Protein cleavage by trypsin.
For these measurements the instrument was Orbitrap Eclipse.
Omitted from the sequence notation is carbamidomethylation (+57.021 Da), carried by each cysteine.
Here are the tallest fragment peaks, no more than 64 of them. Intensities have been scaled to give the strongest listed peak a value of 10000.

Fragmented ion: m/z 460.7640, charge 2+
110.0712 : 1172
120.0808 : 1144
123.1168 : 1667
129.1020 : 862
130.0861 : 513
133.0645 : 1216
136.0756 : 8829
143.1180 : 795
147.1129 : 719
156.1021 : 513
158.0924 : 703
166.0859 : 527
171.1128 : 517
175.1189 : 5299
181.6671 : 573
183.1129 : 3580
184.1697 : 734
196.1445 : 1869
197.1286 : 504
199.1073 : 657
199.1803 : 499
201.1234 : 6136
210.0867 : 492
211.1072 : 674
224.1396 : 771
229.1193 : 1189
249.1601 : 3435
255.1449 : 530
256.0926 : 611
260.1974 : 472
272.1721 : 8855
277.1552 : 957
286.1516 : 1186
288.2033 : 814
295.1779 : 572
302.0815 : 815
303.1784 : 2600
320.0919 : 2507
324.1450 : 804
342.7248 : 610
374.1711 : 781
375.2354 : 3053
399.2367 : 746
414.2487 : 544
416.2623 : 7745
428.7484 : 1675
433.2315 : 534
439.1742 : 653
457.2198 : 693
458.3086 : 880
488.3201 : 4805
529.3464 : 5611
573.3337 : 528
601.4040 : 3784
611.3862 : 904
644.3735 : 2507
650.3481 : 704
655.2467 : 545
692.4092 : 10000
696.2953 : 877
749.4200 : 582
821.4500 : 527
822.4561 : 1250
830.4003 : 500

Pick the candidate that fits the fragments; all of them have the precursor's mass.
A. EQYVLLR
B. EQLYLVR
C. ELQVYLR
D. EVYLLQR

D = EVYLLQR. Looking at matched b and y ions, we get 2 for A, 1 for B, 2 for C and 6 for D.

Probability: 99%
Matched peaks:
* 136.0756 = Y immonium
* 158.0924 = y1-NH3+
* 175.1189 = y1+
* 201.1234 = a2+
* 211.1072 = b2-H2O+
* 229.1193 = b2+
* 249.1601 = internal-YL-CO
* 277.1552 = internal-YL
* 286.1516 = y2-NH3+
* 303.1784 = y2+
* 374.1711 = b3-H2O+
* 399.2367 = y3-NH3+
* 416.2623 = y3+
* 529.3464 = y4+
* 692.4092 = y5+